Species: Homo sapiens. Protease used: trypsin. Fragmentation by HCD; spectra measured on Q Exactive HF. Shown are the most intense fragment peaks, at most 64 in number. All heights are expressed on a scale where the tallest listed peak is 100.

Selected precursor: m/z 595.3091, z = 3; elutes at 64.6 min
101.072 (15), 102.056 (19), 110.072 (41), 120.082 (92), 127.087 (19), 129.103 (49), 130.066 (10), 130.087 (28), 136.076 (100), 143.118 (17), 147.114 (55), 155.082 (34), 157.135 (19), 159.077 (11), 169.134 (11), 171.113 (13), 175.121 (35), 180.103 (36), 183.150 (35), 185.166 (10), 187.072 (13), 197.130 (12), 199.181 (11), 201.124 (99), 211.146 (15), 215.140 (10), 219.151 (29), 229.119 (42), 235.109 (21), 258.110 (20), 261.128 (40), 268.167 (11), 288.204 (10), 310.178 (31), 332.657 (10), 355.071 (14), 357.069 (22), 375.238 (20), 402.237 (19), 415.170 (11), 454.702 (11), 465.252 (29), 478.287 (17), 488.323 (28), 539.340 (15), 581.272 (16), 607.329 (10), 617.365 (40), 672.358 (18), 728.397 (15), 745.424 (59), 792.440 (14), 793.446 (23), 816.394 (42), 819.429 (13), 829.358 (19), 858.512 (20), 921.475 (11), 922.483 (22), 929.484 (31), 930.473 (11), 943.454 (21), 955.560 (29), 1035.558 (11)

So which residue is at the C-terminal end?
Arginine, written R.

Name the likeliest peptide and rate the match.
  SGHELGM[Oxidation]TPLQELSLR (99%)

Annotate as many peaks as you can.
175.121 -> y1, 288.204 -> y2, 375.238 -> y3, 488.323 -> y4, 617.365 -> y5, 745.424 -> y6, 858.512 -> y7, 955.560 -> y8, 478.287 -> y8(2+), 581.272 -> b6, 829.358 -> b8, 728.397 -> y6-17, 454.702 -> b9-18(2+), 101.072 -> imm(Q), 102.056 -> imm(E), 110.072 -> imm(H)